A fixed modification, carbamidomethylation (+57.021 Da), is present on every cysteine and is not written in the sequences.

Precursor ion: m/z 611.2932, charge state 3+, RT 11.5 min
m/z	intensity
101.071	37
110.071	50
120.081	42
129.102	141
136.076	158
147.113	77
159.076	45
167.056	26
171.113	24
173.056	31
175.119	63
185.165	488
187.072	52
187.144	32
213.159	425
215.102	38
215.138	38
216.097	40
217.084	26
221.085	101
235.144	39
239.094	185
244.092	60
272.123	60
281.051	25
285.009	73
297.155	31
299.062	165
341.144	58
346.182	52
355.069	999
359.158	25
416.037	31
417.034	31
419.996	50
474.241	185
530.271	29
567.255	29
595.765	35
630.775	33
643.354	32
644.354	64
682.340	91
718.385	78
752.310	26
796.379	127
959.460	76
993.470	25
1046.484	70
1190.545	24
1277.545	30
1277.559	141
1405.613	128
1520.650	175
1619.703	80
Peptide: VLVDGASGSSYNAHGANGR
Probability correct: 99%
Competing matches: n/a
Calculated mass: 1830.8609 Da | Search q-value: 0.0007 | From protein: Phosphate-responsive 1 family protein (11409803, G7JCS2) | Neutral mass: 1830.858 Da | Order taken from the database: V1-L2, G5-A6, A13-H14, G15-A16, N17-G18
Annotated peaks: 110.071 -> immonium H, 136.076 -> immonium Y, 159.076 -> int AS, 173.056 -> int DG, 175.119 -> y1, 185.165 -> a2, 213.159 -> b2, 215.102 -> int VD, 216.097 -> int GAS, 244.092 -> int DGA, 272.123 -> int VDG, 346.182 -> y3, 474.241 -> y5, 567.255 -> y11^2, 595.765 -> y12^2, 630.775 -> y13-NH3^2, 682.340 -> y7, 752.310 -> y16-NH3^2, 796.379 -> y8, 959.460 -> y9, 1046.484 -> y10, 1190.545 -> y12, 1277.559 -> y13, 1405.613 -> y15, 1520.650 -> y16, 1619.703 -> y17

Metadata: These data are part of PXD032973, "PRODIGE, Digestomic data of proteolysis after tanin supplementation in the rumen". Organism(s): Medicago x varia. The study examines how tannin supplementation affects the fate of dietary alfalfa protein along the ruminant digestive tract, using a dynamic in vitro digester under controlled conditions. Peptides and proteins released during digestion were identified by high-resolution LC-MS/MS with label-free quantitation. Proteins were digested with trypsin.